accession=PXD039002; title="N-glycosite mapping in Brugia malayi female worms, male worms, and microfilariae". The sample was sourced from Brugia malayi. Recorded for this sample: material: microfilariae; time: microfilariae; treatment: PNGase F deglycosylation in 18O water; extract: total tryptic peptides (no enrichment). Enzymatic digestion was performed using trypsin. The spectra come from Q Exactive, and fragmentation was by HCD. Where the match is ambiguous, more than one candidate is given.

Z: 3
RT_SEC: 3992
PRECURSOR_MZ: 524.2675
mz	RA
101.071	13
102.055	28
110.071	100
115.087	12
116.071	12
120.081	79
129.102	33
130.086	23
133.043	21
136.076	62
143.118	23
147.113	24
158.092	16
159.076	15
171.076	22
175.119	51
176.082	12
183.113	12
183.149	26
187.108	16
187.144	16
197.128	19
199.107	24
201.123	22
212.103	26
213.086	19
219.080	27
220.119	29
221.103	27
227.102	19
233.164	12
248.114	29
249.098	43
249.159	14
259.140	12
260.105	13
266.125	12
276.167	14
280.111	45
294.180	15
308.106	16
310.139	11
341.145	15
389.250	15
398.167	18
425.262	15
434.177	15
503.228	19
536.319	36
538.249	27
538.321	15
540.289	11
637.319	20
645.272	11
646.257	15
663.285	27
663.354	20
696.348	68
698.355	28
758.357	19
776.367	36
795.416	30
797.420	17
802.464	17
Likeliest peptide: QHPNEGIVC(+57.02)FLTR
ID confidence: 0.90
Close rivals: none in contention
Calculated monoisotopic mass: 1569.7722 Da
Precursor mass error: +5.4 ppm
Explained intensity: 52%
Cleavages seen: 8 of 12
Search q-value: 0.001
Measured neutral mass: 1569.781 Da
Ion assignments: 101.071: a1, 102.055: E immonium, 110.071: H immonium, 120.081: F immonium, 133.043: C(cam) immonium, 158.092: y1-NH3, 175.119: y1, 212.103: int PN, 248.114: b2-H2O, 249.098: b2-NH3, 259.140: y2-NH3, 260.105: int VC(+57.02), 266.125: b2, 276.167: y2, 280.111: int C(+57.02)F-CO, 308.106: int C(+57.02)F, 341.145: int PNE, 389.250: y3, 398.167: int PNEG, 536.319: y4, 645.272: b6-H2O, 646.257: b6-NH3, 663.285: b6, 696.348: y5, 758.357: b7-H2O, 776.367: b7, 795.416: y6